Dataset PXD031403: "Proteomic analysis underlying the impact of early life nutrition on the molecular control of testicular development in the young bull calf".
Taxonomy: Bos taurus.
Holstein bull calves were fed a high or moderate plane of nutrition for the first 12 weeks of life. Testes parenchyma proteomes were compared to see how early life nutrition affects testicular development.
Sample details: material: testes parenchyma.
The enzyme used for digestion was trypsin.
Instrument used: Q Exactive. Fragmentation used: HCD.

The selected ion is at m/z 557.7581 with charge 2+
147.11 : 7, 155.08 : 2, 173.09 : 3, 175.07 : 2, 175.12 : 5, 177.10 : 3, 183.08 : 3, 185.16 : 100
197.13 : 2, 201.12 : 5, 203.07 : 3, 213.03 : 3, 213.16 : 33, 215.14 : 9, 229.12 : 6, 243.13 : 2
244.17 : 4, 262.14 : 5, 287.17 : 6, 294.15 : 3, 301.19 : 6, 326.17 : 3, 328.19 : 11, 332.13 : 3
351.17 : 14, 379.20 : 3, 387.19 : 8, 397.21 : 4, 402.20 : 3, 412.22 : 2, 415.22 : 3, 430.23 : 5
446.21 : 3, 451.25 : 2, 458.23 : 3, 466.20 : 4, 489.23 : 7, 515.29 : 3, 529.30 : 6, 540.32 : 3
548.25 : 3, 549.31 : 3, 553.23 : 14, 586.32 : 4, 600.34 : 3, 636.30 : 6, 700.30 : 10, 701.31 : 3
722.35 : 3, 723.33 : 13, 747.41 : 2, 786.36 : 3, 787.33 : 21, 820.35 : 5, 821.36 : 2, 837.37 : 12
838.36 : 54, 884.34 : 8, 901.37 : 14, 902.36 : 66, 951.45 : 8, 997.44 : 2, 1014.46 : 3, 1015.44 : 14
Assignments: y1 +K = 147.11, b2 +SS = 175.07, b8 = 837.37, y6-H2O = 722.35, y6-NH3 = 723.33, y7-H2O++ = 397.21
Proposed peptides: {"SSEAYVEAMK": 0.50}
Likely also present: VLDSFSNGM[Oxidation]K, 2+, precursor 557.27. Ions: b2 = 213.16, y2 = 294.15, b3 = 328.19, y3 = 351.17, b4 = 415.22, y8 = 901.37, y9 = 1014.46